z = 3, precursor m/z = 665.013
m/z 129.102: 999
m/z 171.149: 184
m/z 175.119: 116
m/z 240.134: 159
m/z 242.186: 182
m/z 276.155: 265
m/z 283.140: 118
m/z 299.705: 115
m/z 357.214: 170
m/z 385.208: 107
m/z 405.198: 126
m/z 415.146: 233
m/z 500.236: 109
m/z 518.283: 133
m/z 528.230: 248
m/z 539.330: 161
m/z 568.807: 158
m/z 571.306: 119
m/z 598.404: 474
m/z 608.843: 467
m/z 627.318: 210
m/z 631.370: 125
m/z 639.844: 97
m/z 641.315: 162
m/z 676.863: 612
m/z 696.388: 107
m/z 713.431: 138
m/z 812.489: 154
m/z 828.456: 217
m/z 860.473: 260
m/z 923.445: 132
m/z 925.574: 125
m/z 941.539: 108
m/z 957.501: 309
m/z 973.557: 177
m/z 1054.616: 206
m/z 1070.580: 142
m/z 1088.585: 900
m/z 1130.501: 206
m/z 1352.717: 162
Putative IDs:
* IPDSDIPANIEDDPVKVR (0.90)
PTMs: none; Monoisotopic mass: 1992.0164 Da; Matched intensity: 38%; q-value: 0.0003
Annotated peaks: 175.119 -> y1+; 598.404 -> y5+; 299.705 -> y5++; 713.431 -> y6+; 828.456 -> y7+; 957.501 -> y8+; 1070.580 -> y9+; 1352.717 -> y12+; 676.863 -> y12++; 627.318 -> y17+++; 528.230 -> b5+; 641.315 -> b6+; 923.445 -> b9+; 500.236 -> a5+; 283.140 -> int(PAN); 415.146 -> int(PDSD)

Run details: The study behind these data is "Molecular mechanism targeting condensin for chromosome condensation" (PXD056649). Sample from Saccharomyces cerevisiae. Sample conditions: material: recombinant full-length Sgo1 with condensin holo-complex; treatment: BS3 crosslinking; extract: gel band, GluC then trypsin digest. The digestion used trypsin. Instrument: Orbitrap Fusion Lumos.